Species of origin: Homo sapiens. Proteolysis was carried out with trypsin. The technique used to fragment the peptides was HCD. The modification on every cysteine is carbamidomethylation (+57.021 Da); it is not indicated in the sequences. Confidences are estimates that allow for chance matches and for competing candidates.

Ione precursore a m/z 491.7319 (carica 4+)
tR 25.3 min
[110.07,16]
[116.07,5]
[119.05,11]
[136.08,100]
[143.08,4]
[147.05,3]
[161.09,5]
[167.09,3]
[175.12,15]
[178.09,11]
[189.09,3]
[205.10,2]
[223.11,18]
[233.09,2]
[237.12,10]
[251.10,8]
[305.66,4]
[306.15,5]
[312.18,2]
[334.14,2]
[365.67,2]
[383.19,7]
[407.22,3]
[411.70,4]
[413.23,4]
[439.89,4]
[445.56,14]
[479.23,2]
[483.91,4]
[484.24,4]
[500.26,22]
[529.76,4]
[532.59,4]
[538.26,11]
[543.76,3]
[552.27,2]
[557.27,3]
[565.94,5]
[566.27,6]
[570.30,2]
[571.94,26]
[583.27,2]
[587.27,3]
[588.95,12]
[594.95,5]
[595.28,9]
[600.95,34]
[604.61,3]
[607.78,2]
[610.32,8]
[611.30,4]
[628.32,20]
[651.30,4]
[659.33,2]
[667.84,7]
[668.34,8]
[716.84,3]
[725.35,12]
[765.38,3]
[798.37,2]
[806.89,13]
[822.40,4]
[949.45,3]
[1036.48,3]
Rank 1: YSTYDDRQLGHQSTHR (prob. 99%)
Mods: none; Chemical formula: C82H122N28O29; Monoisotopic mass: 1962.8933 Da; Share of listed intensity explained: 74%; Backbone bonds with an ion: 13 of 15; Protein's organism: Homo sapiens
Marked peaks:
| m/z | ion |
|---|---|
| 110.07 | imm(H) |
| 136.08 | imm(Y) |
| 161.09 | int ST-CO |
| 175.12 | y1 |
| 189.09 | int ST |
| 223.11 | a2 |
| 233.09 | b2-H2O |
| 251.10 | b2 |
| 305.66 | y5-H2O++ |
| 306.15 | y5-NH3++ |
| 312.18 | y2 |
| 334.14 | b3-H2O |
| 383.19 | y6++ |
| 407.22 | y10+++ |
| 411.70 | y7++ |
| 413.23 | y3 |
| 445.56 | y11+++ |
| 483.91 | y12+++ |
| 484.24 | y12+++ M+1 |
| 500.26 | y4 |
| 538.26 | y13+++ |
| 571.94 | y14+++ |
| 600.95 | y15+++ |
| 610.32 | y10++ |
| 628.32 | y5 |
| 659.33 | y11-NH3++ |
| 667.84 | y11++ |
| 668.34 | y11++ M+1 |
| 716.84 | y12-NH3++ |
| 725.35 | y12++ |
| 765.38 | y6 |
| 798.37 | y13-NH3++ |
| 806.89 | y13++ |
| 822.40 | y7 |